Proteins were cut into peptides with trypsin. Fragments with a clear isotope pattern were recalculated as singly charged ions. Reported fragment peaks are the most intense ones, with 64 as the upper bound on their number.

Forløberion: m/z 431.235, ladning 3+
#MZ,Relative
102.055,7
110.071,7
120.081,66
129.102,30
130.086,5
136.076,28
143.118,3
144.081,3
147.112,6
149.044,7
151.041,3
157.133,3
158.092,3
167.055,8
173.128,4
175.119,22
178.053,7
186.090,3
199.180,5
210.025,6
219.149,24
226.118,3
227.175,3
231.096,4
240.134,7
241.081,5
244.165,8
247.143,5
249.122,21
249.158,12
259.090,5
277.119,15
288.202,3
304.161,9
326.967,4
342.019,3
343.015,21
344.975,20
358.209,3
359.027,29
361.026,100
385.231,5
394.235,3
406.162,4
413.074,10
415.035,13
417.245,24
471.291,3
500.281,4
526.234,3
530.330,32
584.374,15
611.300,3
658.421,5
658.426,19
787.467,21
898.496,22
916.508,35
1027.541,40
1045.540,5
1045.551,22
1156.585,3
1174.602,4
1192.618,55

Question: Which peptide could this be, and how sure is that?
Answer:
- VFEEEKLLER: secure, 99%

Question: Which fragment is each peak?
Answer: Imm-F = 120.081 | y9 = 1192.618 | y8-H2O = 1027.541 | y7 = 916.508 | y4 = 530.330 | y3 = 417.245 | a2 = 219.149 | y7-H2O = 898.496 | y8 = 1045.551 | y1 = 175.119 | FE-CO internal = 249.122 | y6 = 787.467 | y5 = 658.426 | FE internal = 277.119 | y2 = 304.161 | Imm-E = 102.055 | b2 = 247.143 | EE-H2O internal = 241.081 | EE internal = 259.090 | LL-CO internal = 199.180 | y6-H2O²⁺ = 385.231 | EE-CO internal = 231.096 | y9-H2O = 1174.602 | FEE internal = 406.162 | LL internal = 227.175 | y6²⁺ = 394.235 | y1-NH3 = 158.092

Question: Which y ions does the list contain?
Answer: y1, y2, y3, y4, y5, y6, y7, y8 and y9.

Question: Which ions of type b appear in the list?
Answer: b2.

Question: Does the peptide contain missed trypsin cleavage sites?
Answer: The chain stayed uncut after K6, which makes 1.